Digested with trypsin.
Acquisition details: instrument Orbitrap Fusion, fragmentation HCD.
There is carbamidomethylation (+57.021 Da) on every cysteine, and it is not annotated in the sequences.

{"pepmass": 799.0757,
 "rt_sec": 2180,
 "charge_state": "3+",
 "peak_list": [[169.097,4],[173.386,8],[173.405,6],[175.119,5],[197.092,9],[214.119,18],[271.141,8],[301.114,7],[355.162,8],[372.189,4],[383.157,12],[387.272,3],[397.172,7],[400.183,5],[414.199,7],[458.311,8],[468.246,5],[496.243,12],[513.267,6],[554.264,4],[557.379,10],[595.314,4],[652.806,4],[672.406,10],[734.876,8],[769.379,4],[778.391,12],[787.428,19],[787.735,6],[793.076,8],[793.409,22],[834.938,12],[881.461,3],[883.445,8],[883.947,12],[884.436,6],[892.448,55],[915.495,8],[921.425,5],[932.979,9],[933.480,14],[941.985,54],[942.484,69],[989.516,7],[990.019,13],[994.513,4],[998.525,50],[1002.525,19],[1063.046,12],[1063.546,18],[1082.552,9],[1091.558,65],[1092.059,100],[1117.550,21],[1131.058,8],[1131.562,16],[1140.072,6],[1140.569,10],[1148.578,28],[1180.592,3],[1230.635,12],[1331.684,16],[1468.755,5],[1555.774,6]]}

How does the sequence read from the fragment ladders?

The precursor sits at m/z 799.0757 with charge 3+, so the neutral mass is 2394.205 Da.

y ions, from the C-terminus, starting at water plus a proton (19.018):
y1 175.119: +156.101 = R
y3 387.272: +212.153 = possibly L/I + V (order not shown)
y4 458.311: +71.039 = A
y5 557.379: +99.068 = V
y6 672.406: +115.027 = D
y7 787.428: +115.022 = D
y8 915.495: +128.067 = Q
y9 1002.525: +87.030 = S
y10 1117.550: +115.025 = D
y11 1230.635: +113.085 = L/I
y12 1331.684: +101.049 = T
y13 1468.755: +137.071 = H
y14 1555.774: +87.019 = S
Difference between MH+ and the last y ion: 839.44 = a stretch that the mass alone does not identify

In the b series, reading runs from the N-terminus and begins at a proton (1.007):
b2 214.119: +213.112 = possibly G + R, or N + V (order not shown)
b3 271.141: +57.022 = G
b4 400.183: +129.042 = E
b5 513.267: +113.084 = L/I

Between the cleavages of b 513.267 and y 1555.774, by the precursor mass: 327.18 = a stretch that the mass alone does not identify

Sequence with mass gaps: [213.112 Da]GEL[327.18 Da]SHTLDSQDDVA[212.153 Da]R. L = Leu or Ile.

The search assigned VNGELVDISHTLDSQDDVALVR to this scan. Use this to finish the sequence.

VN weighs 213.111, for the gap of 213.112.
VDI weighs 327.179, for the gap of 327.18.
LV weighs 212.152, for the gap of 212.153.
The whole peptide comes to 2394.203 Da, against 2394.205 measured.

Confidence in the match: 0.99
Ions assigned: y1 at 175.12; y3 at 387.27; y4 at 458.31; y5 at 557.38; y6 at 672.41; y7 at 787.43; y8 at 915.50; y9 at 1002.53; y10 at 1117.55; y11 at 1230.64; y12 at 1331.68; y13 at 1468.76; y13^2 at 734.88; y14 at 1555.77; y14^2 at 778.39; y15^2 at 834.94; y16^2 at 892.45; y17^2 at 941.99; y18^2 at 998.53; y19^2 at 1063.05; y20^2 at 1091.56; y21^2 at 1148.58; b2 at 214.12; b3 at 271.14; b4 at 400.18; b5 at 513.27; y14-18^2 at 769.38; y16-18^2 at 883.45; y17-18^2 at 932.98; y18-18^2 at 989.52; y18-17^2 at 990.02; y20-18^2 at 1082.55; y21-17^2 at 1140.07; b2-17 at 197.09; b4-17 at 383.16; b5-17 at 496.24; b6-17 at 595.31; a4 at 372.19; parent-18^3 at 793.08; parent-17^3 at 793.41; internal-NGE at 301.11; internal-NGEL at 414.20; y16-18^2 isotope at 883.95; y17-18^2 isotope at 933.48; y17^2 isotope at 942.48; y19^2 isotope at 1063.55; y20^2 isotope at 1092.06; y21-17^2 isotope at 1140.57